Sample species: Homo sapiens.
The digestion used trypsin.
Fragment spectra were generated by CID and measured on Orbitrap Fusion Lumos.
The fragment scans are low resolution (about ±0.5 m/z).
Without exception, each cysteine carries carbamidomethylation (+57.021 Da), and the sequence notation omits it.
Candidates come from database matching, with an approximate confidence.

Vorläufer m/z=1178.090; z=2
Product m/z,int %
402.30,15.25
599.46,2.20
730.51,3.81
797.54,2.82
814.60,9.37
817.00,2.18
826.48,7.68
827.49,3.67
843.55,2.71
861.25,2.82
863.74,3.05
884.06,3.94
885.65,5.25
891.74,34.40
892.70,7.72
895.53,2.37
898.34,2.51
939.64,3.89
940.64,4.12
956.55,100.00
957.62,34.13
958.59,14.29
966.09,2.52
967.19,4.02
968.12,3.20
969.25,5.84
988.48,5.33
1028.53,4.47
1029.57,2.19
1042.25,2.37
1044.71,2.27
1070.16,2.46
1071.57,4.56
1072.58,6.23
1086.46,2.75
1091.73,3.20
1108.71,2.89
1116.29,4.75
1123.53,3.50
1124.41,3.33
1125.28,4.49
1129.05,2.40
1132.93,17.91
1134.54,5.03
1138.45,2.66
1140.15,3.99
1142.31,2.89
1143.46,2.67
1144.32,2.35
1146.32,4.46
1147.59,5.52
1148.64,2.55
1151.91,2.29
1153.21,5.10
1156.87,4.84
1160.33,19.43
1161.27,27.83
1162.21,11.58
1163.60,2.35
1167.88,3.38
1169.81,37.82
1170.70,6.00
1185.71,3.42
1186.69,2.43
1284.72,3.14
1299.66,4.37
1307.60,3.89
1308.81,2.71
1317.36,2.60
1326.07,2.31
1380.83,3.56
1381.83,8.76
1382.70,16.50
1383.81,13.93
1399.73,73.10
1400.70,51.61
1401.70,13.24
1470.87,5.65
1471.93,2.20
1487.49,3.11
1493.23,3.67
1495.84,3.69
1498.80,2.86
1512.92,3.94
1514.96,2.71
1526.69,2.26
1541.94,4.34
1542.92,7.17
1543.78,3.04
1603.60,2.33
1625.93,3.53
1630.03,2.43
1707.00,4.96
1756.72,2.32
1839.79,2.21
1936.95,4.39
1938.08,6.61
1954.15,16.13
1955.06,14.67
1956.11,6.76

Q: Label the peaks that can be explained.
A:
  402.30 b3 or y3
  599.46 y5-NH3
  730.51 b6
  797.54 y7-NH3
  814.60 y7
  826.48 b7-NH3
  827.49 b7-NH3 13C
  843.55 b7
  885.65 y8
  891.74 y16++
  940.64 b8-NH3
  956.55 y9
  1071.57 y10
  1185.71 b10
  1186.69 b10 13C
  1284.72 b11
  1380.83 y13-H2O
  1381.83 y13-NH3 or b12-H2O
  1382.70 b12-NH3
  1383.81 b12-NH3 13C
  1399.73 b12
  1400.70 b12 13C
  1470.87 b13
  1471.93 b13 13C
  1495.84 y14-NH3
  1512.92 y14
  1541.94 b14
  1625.93 y15
  1954.15 y18
  1955.06 y18 13C

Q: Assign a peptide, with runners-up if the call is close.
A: CQLGDRLNVEVDAAPTVDLNR
Chance of being right: 0.99
Runners-up: -